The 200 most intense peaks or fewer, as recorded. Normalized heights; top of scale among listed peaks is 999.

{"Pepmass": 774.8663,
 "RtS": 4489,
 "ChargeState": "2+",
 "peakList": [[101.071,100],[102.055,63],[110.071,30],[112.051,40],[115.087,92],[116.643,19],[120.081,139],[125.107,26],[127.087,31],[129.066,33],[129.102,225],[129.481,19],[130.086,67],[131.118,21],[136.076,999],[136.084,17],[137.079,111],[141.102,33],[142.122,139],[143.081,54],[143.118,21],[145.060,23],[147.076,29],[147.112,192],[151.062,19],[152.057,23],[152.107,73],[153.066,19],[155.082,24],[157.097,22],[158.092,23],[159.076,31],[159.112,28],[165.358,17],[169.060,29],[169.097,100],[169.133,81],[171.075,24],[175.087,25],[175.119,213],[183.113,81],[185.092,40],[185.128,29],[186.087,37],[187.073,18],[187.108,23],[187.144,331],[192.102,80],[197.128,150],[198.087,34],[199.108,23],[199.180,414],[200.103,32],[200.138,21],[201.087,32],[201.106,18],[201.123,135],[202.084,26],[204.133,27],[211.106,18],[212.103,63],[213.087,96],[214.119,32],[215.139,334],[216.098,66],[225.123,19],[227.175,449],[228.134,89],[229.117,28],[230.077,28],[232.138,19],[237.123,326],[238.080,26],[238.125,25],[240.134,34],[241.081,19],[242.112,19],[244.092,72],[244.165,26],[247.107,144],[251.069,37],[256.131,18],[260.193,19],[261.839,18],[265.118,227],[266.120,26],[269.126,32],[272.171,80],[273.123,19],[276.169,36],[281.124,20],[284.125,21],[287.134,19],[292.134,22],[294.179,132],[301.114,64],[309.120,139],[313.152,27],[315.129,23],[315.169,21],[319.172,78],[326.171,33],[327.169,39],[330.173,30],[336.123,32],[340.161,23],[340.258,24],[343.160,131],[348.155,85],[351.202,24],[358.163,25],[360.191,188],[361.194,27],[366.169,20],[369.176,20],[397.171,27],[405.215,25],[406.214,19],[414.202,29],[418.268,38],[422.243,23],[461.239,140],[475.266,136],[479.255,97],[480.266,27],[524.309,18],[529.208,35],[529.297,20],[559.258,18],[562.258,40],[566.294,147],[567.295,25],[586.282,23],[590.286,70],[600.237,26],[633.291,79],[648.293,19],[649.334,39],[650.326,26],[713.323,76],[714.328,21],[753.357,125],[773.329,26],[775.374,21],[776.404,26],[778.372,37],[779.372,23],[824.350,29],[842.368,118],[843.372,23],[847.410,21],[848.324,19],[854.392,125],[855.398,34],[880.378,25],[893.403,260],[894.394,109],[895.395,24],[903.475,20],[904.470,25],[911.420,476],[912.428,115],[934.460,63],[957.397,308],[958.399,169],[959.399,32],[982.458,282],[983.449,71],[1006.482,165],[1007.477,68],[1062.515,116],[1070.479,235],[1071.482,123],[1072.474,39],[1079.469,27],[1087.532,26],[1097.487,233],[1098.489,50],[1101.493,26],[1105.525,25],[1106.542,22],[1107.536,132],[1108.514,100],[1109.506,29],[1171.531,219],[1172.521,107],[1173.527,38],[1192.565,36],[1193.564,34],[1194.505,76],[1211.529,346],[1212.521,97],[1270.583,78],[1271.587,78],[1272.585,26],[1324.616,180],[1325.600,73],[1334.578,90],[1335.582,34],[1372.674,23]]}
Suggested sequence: LTYTLDEM(+15.99)SGQFK
How sure: very high
Chemical formula: C68H105N15O24S
Calculated monoisotopic mass: 1547.7178 Da
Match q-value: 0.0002
Source protein: 33kDa oxygen evolving protein of photosystem II (D9Q98_002581, A0A9D4TTL9)
Residues: 134-146
Measured neutral mass: 1547.718 Da
Fragment ions:
y1 +K: 147.112
y2 +F: 294.179
y3 +Q: 422.243
y5 +SG: 566.294
y6 +M(+15.99): 713.323
y7 +E: 842.368
y8 +D: 957.397
y10 +TL: 1171.531
y11 +Y: 1334.578
b2 +LT: 215.139
b4 +YT: 479.255
b8: 983.449
b9 +S: 1070.479
y1-H2O: 129.102
y1-NH3: 130.086
y2-H2O: 276.169
y3-NH3: 405.215
y6-CH4SO: 649.334
y6-H2O 2+: 348.155
y7-CH4SO: 778.372
y7-H2O: 824.350
y8-CH4SO: 893.403
y9-CH4SO: 1006.482
y10-CH4SO: 1107.536
b2-H2O: 197.128
b3-H2O: 360.191
b4-H2O: 461.239
a2: 187.144
LDE internal: 358.163
imm. Q: 101.071
imm. E: 102.055
imm. F: 120.081
imm. Y: 136.076
imm. Y isotope: 137.079
b3-H2O isotope: 361.194
y5 isotope: 567.295
y6 isotope: 714.328
y7-CH4SO isotope: 779.372
y7 isotope: 843.372
y8 isotope: 958.399
y8 2nd isotope: 959.399
y9-CH4SO isotope: 1007.477
b9 isotope: 1071.482
y11 isotope: 1335.582

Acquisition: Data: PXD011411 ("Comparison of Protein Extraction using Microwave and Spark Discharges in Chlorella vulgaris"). organism=Chlorella vulgaris. The sample: material: whole cells; treatment: spark discharge; extract: pellet; time: directly processed. Digestion was done with trypsin. These are HCD spectra acquired on Q Exactive.